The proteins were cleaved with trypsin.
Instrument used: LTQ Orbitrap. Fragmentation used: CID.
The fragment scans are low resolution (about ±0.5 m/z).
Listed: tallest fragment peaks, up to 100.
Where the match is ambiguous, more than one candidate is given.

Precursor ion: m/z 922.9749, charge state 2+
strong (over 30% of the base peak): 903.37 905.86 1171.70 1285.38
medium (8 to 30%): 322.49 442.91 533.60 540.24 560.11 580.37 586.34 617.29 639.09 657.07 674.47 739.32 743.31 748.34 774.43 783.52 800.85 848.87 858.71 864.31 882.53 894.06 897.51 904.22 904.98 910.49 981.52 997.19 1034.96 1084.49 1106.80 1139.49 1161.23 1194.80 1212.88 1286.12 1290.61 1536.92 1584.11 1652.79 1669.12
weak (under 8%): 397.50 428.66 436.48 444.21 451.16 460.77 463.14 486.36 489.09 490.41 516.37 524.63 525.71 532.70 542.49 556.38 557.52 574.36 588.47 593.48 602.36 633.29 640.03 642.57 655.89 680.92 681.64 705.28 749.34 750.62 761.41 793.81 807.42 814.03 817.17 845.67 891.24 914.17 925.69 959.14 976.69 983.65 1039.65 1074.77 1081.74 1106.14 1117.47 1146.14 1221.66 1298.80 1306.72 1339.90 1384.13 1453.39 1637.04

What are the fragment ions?
705.28: y6 | 903.37: y8 | 1171.70: y11 | 586.34: y11++ | 1285.38: y12 | 560.11: b5 | 674.47: b6 | 1039.65: b10 | 542.49: b5-H2O | 1652.79: b16-H2O | 743.31: a7 | 904.22: y8 13C

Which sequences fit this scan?
M(ox)ISIVNPGNPTGC(cam)ILSR (near certain, 99%)

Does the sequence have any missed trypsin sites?
There are none.

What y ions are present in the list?
y6, y8, y11 and y12.